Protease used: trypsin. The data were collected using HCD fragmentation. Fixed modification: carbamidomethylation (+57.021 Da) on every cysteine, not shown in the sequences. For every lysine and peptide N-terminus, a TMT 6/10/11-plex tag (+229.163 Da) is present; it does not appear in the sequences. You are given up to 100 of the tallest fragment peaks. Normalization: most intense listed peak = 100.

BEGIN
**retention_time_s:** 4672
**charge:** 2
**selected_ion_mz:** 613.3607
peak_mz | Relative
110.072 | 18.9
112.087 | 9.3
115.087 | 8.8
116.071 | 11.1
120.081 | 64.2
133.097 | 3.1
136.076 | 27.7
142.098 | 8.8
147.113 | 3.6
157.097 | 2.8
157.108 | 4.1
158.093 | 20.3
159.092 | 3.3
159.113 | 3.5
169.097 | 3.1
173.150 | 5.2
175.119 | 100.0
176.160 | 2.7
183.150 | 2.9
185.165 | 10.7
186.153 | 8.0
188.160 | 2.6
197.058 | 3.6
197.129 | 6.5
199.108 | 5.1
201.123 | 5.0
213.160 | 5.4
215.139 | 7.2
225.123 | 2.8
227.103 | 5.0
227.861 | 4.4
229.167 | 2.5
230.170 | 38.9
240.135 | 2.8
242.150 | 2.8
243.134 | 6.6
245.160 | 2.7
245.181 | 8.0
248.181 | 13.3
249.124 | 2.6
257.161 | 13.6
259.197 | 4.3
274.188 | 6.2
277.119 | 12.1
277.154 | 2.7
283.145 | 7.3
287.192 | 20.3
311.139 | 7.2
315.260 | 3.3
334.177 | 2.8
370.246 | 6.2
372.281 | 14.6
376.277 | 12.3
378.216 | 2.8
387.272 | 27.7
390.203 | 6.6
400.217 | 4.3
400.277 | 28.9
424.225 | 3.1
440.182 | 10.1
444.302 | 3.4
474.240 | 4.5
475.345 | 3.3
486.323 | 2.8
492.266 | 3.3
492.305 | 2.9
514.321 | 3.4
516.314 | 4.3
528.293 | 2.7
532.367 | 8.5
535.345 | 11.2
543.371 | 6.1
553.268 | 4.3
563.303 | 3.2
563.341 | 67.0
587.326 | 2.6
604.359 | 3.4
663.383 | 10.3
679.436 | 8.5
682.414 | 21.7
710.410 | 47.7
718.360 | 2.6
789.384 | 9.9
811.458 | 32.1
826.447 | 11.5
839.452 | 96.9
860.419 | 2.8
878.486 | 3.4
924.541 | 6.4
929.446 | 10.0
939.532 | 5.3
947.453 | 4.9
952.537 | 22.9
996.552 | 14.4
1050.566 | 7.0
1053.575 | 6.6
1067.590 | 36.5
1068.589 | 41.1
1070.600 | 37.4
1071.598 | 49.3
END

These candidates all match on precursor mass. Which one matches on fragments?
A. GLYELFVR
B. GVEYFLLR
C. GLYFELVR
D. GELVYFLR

Which one? C, GLYFELVR.

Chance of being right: 99%
Labelled peaks:
y1	175.119
y2	274.188
y3	387.272
y4	516.314
y5	663.383
y6	826.447
y7	939.532
b1	287.192
b2	400.277
b3	563.341
b4	710.410
b5	839.452
b6	952.537
y1-H2O	157.108
y1-NH3	158.093
y2-NH3	257.161
y3-NH3	370.246
a1	259.197
a2	372.281
a3	535.345
a4	682.414
a5	811.458
a6	924.541
precursor-H2O(2+)	604.359
LV-CO internal	185.165
LV internal	213.160
EL-CO internal	215.139
EL-H2O internal	225.123
EL internal	243.134
FE-CO internal	249.124
FE internal	277.119
LY internal	277.154
YF-CO internal	283.145
YF internal	311.139
FEL internal	390.203
LYF internal	424.225
YFE internal	440.182
LYFE internal	553.268
R-NH3 immonium	112.087
F immonium	120.081
Y immonium	136.076
cleaved tag	230.170